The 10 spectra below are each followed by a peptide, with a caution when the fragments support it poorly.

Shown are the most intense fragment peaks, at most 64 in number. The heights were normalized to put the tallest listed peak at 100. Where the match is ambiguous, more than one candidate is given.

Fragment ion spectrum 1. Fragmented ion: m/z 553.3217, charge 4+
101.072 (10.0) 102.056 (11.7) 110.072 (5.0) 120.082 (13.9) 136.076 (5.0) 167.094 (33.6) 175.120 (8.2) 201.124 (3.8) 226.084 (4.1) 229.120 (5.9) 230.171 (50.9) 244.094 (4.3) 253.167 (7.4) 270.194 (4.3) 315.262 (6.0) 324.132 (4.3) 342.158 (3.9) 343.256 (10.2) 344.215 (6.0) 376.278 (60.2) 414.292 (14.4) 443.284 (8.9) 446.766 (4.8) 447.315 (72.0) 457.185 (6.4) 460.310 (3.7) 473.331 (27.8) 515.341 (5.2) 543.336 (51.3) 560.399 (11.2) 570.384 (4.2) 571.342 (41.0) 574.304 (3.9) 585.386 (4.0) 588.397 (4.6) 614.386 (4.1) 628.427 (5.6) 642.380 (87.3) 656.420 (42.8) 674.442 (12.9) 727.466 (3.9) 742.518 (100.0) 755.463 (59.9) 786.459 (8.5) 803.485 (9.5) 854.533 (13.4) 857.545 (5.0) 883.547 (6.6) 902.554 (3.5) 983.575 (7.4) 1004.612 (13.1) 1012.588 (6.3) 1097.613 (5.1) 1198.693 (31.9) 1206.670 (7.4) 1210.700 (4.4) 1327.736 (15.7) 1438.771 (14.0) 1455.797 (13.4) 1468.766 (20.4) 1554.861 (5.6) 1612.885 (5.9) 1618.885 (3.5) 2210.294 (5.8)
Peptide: (+229.16)-IAELVQEH(+57.02)FDLRPK(+229.16) (75%)
Identified fragments: 101.072: imm. Q, 102.056: imm. E, 110.072: imm. H, 120.082: imm. F, 201.124: internal DL-CO, 229.120: internal DL, 230.171: cleaved tag, 270.194: internal LR, 315.262: a_1, 324.132: internal EH(+57.02), 342.158: internal H(+57.02)F, 343.256: b_1, 376.278: y_1, 414.292: b_2, 457.185: internal H(+57.02)FD, 473.331: y_2, 515.341: a_3, 543.336: b_3, 628.427: a_4, 656.420: b_4, 742.518: y_4, 857.545: y_5, 883.547: b_6, 1004.612: y_6, 1012.588: b_7, 1198.693: y_7, 1206.670: b_8, 1327.736: y_8, 1438.771: y_9-NH3, 1455.797: y_9, 1468.766: b_10, 1554.861: y_10

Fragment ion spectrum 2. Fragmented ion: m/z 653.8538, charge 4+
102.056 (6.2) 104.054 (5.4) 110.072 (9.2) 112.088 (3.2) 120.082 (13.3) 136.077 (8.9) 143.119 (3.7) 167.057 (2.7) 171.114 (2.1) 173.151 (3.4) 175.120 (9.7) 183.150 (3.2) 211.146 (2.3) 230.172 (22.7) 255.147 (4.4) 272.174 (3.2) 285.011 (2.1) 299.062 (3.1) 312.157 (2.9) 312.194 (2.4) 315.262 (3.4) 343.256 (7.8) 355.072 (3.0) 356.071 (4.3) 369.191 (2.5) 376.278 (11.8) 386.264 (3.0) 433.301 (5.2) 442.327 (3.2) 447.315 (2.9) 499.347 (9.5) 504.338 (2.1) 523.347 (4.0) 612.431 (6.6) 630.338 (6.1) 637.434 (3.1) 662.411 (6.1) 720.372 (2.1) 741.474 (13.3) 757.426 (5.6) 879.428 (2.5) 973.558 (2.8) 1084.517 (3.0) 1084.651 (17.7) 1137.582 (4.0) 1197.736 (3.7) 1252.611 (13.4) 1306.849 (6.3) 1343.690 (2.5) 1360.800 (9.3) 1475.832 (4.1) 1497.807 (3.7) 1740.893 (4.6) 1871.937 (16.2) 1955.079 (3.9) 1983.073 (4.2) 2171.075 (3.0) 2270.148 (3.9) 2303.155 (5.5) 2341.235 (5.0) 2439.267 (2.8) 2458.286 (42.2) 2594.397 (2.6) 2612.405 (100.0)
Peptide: (+229.16)-IVGLEMGADDYLPK(+229.16)PFNPR with a sodium ion in place of a proton (+21.982 Da); the site is not settled (90%)
Taxon: Cupriavidus necator
Identified fragments: 102.056: imm. E, 104.054: imm. M, 112.088: imm. R-NH3, 120.082: imm. F, 136.077: imm. Y, 175.120: y_1, 230.172: cleaved tag, 255.147: y_2-NH3, 272.174: y_2, 315.262: a_1, 343.256: b_1, 369.191: y_3-NH3, 442.327: b_2, 499.347: b_3, 612.431: b_4, 630.338: y_5, 741.474: b_5, 1084.651: y_7, 1137.582: b_9, 1197.736: y_8, 1252.611: b_10, 1360.800: y_9, 1475.832: y_10, 1740.893: y_13, 1871.937: y_14, 1955.079: a_14, 1983.073: b_14, 2171.075: y_17, 2270.148: y_18, 2341.235: b_17, 2612.405: prec

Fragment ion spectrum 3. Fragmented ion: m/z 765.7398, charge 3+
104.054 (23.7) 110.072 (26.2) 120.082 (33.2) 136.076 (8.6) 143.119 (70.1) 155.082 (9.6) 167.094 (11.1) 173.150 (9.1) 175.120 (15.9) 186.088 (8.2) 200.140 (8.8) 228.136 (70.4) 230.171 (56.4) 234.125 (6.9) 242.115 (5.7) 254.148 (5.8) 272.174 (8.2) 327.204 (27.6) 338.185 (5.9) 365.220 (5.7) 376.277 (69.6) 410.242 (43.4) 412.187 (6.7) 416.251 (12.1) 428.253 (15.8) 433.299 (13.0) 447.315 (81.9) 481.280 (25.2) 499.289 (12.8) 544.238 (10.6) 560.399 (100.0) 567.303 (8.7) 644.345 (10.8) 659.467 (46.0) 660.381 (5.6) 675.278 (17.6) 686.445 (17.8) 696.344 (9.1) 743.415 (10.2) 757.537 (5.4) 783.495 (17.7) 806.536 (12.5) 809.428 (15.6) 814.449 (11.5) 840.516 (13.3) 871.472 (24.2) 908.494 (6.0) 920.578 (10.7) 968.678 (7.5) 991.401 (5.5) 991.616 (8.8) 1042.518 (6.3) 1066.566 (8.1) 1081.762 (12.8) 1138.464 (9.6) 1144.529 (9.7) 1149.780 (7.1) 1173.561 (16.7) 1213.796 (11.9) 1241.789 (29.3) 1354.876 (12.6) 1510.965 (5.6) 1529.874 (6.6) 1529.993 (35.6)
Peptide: (+229.16)-WPMVAGIDGAGTVLESAHPR via the M+2 peak (99%)
Molecular formula: C99[13C]4H162N27[15N]O29S
Share of listed intensity explained: 20%
Cleavages seen: 12 of 19
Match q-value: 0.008
Taxon: Cupriavidus necator
Identified fragments: 104.054: imm. M, 110.072: imm. H, 175.120: y_1, 230.171: cleaved tag, 272.174: y_2, 416.251: b_1, 567.303: y_5, 644.345: b_3, 696.344: y_6, 743.415: b_4, 809.428: y_7, 814.449: b_5, 871.472: b_6, 908.494: y_8, 1066.566: y_10

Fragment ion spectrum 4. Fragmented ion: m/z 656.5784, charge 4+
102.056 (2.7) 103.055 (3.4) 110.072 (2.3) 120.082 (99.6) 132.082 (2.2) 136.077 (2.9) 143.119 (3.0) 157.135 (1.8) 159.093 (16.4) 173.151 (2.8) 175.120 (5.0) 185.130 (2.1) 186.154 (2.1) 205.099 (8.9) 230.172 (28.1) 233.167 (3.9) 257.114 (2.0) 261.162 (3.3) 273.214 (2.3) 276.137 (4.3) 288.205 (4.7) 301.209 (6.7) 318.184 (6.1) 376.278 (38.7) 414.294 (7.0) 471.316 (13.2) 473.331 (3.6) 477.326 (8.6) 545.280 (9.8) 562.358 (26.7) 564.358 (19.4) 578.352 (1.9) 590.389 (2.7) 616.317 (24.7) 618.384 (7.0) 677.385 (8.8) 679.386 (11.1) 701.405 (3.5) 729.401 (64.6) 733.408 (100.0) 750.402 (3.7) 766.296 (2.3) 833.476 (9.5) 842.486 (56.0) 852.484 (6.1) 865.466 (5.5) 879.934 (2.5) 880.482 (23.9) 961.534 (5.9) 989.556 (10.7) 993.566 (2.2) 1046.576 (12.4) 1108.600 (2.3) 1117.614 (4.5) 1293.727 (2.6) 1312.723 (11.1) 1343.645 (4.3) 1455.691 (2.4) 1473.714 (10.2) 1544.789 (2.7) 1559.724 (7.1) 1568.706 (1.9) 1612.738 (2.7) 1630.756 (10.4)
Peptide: (+229.16)-ALGFDFIASEGNVADWDSTK(+229.16) and a sodium ion in place of a proton (+21.982 Da), position not fixed by the fragments (90%)
Taxon: Cupriavidus necator
Identified fragments: 120.082: imm. F, 157.135: internal IA-CO, 159.093: imm. W, 185.130: internal IA, 205.099: internal GF, 230.172: cleaved tag, 233.167: internal FI-CO, 261.162: internal FI, 273.214: a_1, 301.209: b_1, 318.184: internal LGF, 376.278: y_1, 414.294: b_2, 471.316: b_3, 477.326: y_2, 564.358: y_3, 590.389: a_4, 618.384: b_4, 679.386: y_4, 733.408: b_5, 852.484: a_6, 865.466: y_5, 880.482: b_6, 993.566: b_7, 1473.714: b_12, 1559.724: y_12, 1612.738: y_13-H2O, 1630.756: y_13

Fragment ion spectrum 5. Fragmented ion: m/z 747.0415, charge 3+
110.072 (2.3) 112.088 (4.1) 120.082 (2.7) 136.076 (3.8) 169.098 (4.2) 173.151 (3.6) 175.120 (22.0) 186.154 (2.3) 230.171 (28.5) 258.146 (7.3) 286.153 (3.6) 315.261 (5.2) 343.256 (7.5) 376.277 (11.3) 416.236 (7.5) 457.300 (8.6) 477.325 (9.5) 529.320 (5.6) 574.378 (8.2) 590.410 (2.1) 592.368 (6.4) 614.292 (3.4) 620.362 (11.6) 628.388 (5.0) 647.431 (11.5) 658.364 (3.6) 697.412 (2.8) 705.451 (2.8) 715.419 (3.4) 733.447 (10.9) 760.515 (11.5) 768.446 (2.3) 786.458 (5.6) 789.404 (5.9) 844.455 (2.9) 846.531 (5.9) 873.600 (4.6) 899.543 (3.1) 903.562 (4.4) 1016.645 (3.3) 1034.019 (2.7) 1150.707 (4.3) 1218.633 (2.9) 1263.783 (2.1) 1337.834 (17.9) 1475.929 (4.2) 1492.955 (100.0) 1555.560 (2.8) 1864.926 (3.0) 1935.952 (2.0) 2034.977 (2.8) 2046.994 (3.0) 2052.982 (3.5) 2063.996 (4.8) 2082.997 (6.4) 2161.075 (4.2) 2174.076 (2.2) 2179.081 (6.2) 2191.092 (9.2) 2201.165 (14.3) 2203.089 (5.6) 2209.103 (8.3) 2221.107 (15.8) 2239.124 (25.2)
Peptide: (+229.16)-GELVSAIAAEAELSNAAAER and a calcium ion in place of two protons (+37.947 Da), position not fixed by the fragments (40%)
Identified fragments: 112.088: imm. R-NH3, 175.120: y_1, 230.171: cleaved tag, 286.153: y_2-H2O, 416.236: b_2, 529.320: b_3, 614.292: y_6-NH3, 628.388: b_4, 697.412: b_5-H2O, 715.419: b_5, 768.446: b_6-H2O, 786.458: b_6, 899.543: b_7, 1864.926: b_17, 1935.952: b_18, 2046.994: b_19-H2O, 2239.124: prec

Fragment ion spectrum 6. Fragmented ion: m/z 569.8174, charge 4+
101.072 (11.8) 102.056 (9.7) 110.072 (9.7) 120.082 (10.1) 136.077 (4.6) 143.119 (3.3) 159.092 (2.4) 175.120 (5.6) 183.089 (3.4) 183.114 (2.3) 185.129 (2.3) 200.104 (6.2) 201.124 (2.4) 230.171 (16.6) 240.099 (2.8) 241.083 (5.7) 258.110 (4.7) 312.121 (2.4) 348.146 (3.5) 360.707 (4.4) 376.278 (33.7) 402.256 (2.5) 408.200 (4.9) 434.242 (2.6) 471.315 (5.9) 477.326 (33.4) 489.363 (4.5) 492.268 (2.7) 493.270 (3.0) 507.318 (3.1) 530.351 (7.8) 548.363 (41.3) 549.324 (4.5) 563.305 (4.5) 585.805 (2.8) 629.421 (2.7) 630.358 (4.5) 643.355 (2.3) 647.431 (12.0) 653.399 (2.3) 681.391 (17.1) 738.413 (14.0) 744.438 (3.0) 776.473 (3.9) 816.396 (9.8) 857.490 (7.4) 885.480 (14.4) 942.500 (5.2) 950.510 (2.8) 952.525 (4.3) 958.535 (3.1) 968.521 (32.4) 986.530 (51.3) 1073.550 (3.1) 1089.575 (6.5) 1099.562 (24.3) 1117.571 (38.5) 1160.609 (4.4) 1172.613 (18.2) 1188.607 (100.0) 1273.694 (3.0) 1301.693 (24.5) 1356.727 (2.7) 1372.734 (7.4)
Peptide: (+229.16)-AGLH(+57.02)GFTM(+15.99)ALAQEVATK(+229.16) (70%)
Identified fragments: 101.072: imm. Q, 102.056: imm. E, 110.072: imm. H, 120.082: imm. F, 185.129: internal AL, 200.104: internal AQ, 230.171: cleaved tag, 240.099: internal QE-H2O, 258.110: internal QE, 376.278: y_1, 471.315: b_3, 477.326: y_2, 530.351: y_3-H2O, 548.363: y_3, 585.805: b_9-H2O²⁺, 629.421: y_4-H2O, 647.431: y_4, 776.473: y_5, 952.525: b_7-H2O, 1089.575: a_8, 1099.562: b_8-H2O, 1117.571: b_8, 1160.609: a_9, 1188.607: b_9, 1273.694: a_10, 1301.693: b_10, 1372.734: b_11

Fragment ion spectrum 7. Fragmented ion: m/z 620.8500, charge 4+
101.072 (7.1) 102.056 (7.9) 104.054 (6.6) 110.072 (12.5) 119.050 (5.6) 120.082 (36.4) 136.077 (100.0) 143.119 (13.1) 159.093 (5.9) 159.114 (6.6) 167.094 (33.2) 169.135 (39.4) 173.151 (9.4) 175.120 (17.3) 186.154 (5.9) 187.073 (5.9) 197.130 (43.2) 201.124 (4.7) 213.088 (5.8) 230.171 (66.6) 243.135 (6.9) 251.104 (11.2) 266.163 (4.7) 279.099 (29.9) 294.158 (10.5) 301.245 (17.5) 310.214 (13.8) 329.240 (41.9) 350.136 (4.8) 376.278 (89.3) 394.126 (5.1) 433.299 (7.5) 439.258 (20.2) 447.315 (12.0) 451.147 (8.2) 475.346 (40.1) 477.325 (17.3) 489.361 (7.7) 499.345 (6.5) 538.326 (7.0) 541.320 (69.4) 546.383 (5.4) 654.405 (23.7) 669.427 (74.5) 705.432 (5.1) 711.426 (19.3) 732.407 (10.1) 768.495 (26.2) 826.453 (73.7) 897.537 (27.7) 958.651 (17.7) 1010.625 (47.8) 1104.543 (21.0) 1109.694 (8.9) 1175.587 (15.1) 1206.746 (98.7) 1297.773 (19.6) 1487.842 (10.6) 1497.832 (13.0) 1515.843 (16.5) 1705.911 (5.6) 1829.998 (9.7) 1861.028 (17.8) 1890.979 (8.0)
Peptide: (+229.16)-VPDIGDYDAVPVIEVH(+57.02)VK(+229.16) (90%)
Molecular formula: C108[13C]8H184N24[15N]2O33
Share of listed intensity explained: 77%
Cleavages seen: 15 of 17
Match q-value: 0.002
Identified fragments: 102.056: imm. E, 110.072: imm. H, 136.077: imm. Y, 169.135: internal VP-CO, 187.073: internal DA, 197.130: internal VP, 213.088: internal PD, 230.171: cleaved tag, 243.135: internal IE, 251.104: internal DY-CO, 266.163: internal VH(+57.02)-CO, 279.099: internal DY, 294.158: internal VH(+57.02), 301.245: a_1, 310.214: internal PVI, 329.240: b_1, 350.136: internal YDA, 376.278: y_1, 394.126: internal DYD, 439.258: internal PVIE, 451.147: internal GDYD, 475.346: y_2, 538.326: internal PVIEV, 541.320: b_3, 654.405: b_4, 669.427: y_3, 711.426: b_5, 732.407: internal PVIEVH(+57.02), 768.495: y_4, 826.453: b_6, 897.537: y_5, 1010.625: y_6, 1104.543: b_8, 1109.694: y_7, 1175.587: b_9, 1206.746: y_8

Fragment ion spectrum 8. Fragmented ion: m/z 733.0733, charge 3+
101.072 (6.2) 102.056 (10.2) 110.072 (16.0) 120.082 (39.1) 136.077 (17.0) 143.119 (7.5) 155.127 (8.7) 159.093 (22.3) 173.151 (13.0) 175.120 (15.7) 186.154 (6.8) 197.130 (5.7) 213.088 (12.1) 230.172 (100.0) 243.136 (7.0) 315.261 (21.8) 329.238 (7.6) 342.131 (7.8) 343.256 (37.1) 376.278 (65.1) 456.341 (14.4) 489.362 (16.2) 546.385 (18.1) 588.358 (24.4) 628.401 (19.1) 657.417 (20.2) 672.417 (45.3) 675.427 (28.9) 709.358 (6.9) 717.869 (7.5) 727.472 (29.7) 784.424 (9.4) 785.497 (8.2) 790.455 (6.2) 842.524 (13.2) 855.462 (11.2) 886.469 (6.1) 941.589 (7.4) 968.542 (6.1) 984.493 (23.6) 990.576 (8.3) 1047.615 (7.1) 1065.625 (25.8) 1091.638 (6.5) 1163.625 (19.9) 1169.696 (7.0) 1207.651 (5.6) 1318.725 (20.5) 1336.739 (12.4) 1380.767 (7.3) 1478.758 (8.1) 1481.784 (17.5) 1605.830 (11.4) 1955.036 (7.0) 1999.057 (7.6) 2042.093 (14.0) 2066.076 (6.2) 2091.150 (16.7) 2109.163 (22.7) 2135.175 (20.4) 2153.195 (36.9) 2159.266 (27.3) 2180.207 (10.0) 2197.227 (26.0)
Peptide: (+229.16)-IITDLGVIDVTDEGLK(+229.16) and a calcium ion in place of two protons (+37.947 Da), position not fixed by the fragments (90%)
Taxon: Cupriavidus necator
Identified fragments: 102.056: imm. E, 230.172: cleaved tag, 315.261: a_1, 343.256: b_1, 376.278: y_1, 456.341: b_2, 489.362: y_2, 546.385: y_3, 657.417: y_4-H2O, 672.417: b_4, 675.427: y_4, 785.497: b_5, 790.455: y_5, 842.524: b_6, 941.589: b_7, 990.576: y_7, 1207.651: b_9, 2197.227: prec

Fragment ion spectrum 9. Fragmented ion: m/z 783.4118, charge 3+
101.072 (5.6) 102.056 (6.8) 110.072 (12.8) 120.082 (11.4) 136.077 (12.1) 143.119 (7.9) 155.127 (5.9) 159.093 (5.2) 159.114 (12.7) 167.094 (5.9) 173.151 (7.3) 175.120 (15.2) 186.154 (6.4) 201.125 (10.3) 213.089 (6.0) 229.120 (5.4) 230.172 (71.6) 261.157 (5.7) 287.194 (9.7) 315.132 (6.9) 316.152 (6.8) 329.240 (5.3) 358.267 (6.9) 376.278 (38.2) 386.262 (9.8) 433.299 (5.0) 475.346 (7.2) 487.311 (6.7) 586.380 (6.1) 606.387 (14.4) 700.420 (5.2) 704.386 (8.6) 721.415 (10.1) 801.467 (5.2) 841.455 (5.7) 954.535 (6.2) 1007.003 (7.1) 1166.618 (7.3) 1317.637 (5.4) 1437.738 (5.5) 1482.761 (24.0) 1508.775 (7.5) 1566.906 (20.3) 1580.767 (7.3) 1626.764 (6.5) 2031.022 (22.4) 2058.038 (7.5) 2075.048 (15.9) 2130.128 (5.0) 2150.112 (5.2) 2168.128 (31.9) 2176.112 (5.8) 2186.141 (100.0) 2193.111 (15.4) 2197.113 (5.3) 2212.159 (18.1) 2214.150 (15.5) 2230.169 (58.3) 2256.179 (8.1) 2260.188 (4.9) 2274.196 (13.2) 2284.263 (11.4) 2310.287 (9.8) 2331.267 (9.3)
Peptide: (+229.16)-GVTVNTVSPGYIATDMVK(+229.16) + a calcium ion in place of two protons (+37.947 Da) (site open) (40%)
Identified fragments: 136.077: imm. Y, 230.172: cleaved tag, 287.194: b_1, 358.267: a_2, 376.278: y_1, 386.262: b_2, 475.346: y_2, 487.311: b_3, 586.380: b_4, 606.387: y_3, 700.420: b_5, 801.467: b_6

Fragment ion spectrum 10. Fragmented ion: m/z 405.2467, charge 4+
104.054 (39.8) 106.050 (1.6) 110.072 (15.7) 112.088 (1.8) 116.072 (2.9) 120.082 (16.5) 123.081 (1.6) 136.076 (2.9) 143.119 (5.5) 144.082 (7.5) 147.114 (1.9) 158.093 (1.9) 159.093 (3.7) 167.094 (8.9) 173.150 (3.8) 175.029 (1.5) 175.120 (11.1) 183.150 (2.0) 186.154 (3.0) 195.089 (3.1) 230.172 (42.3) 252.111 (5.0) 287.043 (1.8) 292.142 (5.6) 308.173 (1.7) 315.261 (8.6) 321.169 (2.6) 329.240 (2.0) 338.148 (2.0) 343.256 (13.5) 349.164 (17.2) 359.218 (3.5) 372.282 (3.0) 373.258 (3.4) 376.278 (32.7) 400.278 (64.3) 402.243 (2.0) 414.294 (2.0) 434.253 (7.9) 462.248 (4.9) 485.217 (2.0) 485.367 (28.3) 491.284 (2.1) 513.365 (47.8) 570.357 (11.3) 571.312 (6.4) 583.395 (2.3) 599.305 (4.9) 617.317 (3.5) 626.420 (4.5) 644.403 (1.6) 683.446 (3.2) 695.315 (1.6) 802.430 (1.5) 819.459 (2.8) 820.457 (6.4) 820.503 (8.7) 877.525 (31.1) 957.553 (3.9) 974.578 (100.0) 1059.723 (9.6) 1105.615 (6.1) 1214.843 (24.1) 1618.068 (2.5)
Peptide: (+229.16)-IGIMPGHIH(+57.02)K(+229.16) (70%)
Identified fragments: 104.054: imm. M, 110.072: imm. H, 167.094: internal GH-CO, 195.089: internal GH, 230.172: cleaved tag, 292.142: internal PGH, 308.173: internal IH(+57.02), 315.261: a_1, 343.256: b_1, 372.282: a_2, 376.278: y_1, 400.278: b_2, 402.243: y_4-NH3²⁺, 485.367: a_3, 513.365: b_3, 570.357: y_2, 599.305: internal PGHIH(+57.02), 644.403: b_4, 683.446: y_3, 820.503: y_4, 877.525: y_5, 957.553: y_6-NH3, 974.578: y_6, 1105.615: y_7

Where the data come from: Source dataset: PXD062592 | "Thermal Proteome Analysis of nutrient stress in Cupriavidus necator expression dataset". This one is from Cupriavidus necator H16. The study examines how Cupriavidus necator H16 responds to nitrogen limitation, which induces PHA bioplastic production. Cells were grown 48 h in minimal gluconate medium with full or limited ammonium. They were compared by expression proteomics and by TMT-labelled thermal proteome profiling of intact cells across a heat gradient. The proteins underwent trypsin digestion. Data were collected on Q Exactive. Charge deconvolution was applied to those fragments whose charge was readable.